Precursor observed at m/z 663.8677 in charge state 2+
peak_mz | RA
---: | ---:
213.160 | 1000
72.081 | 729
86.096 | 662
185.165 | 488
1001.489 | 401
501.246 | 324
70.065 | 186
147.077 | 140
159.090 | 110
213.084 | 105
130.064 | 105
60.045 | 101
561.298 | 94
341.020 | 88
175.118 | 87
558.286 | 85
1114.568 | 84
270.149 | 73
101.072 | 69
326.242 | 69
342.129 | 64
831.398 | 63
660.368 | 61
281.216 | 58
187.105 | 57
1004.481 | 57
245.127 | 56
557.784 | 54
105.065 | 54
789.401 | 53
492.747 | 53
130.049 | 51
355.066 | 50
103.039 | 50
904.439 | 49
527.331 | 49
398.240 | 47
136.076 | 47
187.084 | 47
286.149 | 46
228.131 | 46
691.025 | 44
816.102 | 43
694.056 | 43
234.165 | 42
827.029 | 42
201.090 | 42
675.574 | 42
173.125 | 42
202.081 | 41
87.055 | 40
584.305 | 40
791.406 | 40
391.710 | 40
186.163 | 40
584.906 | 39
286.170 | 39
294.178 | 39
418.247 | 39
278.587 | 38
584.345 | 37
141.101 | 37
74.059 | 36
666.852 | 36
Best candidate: VLLPDEVSGLER
Confidence in the match: 99%
PTMs: none
Molecular formula: C58H99N15O20
Calculated mass: 1325.7191 Da
Precursor mass error: +1.3 ppm
Share of listed intensity explained: 66%
Bonds covered: 7 of 11
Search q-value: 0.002
Order not shown by the fragments: V1-L2, S8-E11
Ions assigned: 60.05 immonium S, 70.07 immonium P, 72.08 immonium V, 86.10 immonium L/I, 175.12 y1, 185.17 a2, 213.08 int. PD, 213.16 b2, 286.15 y2-H2O, 326.24 b3, 342.13 int. PDE, 501.25 y9^2, 557.78 y10^2, 561.30 y5, 660.37 y6, 789.40 y7, 904.44 y8, 1001.49 y9, 1114.57 y10

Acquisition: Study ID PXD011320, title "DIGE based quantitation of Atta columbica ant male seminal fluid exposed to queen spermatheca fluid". Digestion: trypsin. For these measurements the instrument was 6550 iFunnel Q-TOF LC/MS.